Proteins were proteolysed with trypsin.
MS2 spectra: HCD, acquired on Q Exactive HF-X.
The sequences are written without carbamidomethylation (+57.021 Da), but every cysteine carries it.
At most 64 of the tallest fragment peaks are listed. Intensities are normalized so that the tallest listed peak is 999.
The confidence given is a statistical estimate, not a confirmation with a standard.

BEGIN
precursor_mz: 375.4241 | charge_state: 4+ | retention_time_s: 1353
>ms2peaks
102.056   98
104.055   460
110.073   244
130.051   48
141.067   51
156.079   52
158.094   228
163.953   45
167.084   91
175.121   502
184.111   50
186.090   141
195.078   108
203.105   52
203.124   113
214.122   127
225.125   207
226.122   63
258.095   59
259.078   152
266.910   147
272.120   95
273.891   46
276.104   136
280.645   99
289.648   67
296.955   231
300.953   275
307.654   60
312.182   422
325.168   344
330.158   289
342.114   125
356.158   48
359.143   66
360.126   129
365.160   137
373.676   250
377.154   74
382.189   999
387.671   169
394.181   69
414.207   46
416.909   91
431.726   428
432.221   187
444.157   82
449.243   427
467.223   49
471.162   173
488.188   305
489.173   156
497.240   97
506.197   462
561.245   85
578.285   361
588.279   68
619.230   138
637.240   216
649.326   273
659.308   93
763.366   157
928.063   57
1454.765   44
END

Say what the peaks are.
E immonium (102.056), M immonium (104.055), H immonium (110.073), y1-NH3 (158.094), y1 (175.121), int(NA) (186.090), int(VN) (214.122), y3++ (225.125), b2-H2O (258.095), b2-NH3 (259.078), b2 (276.104), y4-H2O++ (280.645), y4++ (289.648), y2 (312.182), y5++ (325.168), b3-H2O (359.143), b3-NH3 (360.126), y6-NH3++ (373.676), b3 (377.154), y6++ (382.189), int(VNAE) (414.207), y7++ (431.726), y3-NH3 (432.221), y3 (449.243), b4-H2O (488.188), b4-NH3 (489.173), y8++ (497.240), b4 (506.197), y4 (578.285), b5-H2O (619.230), b5 (637.240), y5 (649.326), y6 (763.366)

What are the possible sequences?
  QM(ox)TEMVNAEHHR	99%